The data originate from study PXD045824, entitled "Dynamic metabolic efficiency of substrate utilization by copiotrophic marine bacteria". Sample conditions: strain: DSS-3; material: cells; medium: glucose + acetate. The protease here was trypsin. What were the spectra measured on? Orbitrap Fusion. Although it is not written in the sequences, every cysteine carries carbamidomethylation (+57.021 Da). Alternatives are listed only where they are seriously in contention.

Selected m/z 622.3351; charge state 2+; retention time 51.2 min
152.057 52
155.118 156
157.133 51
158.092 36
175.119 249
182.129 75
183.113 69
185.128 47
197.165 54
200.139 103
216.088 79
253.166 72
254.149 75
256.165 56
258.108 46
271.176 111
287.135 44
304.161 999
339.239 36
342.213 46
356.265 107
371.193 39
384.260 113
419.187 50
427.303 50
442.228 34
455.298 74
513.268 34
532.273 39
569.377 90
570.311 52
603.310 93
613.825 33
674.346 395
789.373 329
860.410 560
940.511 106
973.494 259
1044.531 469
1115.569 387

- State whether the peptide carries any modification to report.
  No, none.

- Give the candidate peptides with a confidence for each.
  KAALADAALDER
How sure: high

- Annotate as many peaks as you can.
  175.119 is y1 | 304.161 is y2 | 419.187 is y3 | 532.273 is y4 | 603.310 is y5 | 674.346 is y6 | 789.373 is y7 | 860.410 is y8 | 973.494 is y9 | 1044.531 is y10 | 1115.569 is y11 | 200.139 is b2 | 271.176 is b3 | 384.260 is b4 | 455.298 is b5 | 940.511 is b10 | 158.092 is y1-NH3 | 287.135 is y2-NH3 | 182.129 is b2-H2O | 183.113 is b2-NH3 | 253.166 is b3-H2O | 254.149 is b3-NH3 | 356.265 is a4 | 427.303 is a5 | 613.825 is parent-NH3²⁺ | 157.133 is internal AL-CO | 185.128 is internal AL | 256.165 is internal AAL | 258.108 is internal ADA | 371.193 is internal ALAD

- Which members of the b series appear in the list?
  b2, b3, b4, b5 and b10.

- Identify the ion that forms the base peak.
  The annotation at m/z 304.161 is y2, which stands for the last 2 residues (ER), charge 1+.

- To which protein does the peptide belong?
  Phenylalanine--tRNA ligase alpha subunit (pheS, Q5LMG9, Ruegeria pomeroyi), residues 72 to 83.

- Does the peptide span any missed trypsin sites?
  The sequence shows 1: after K1.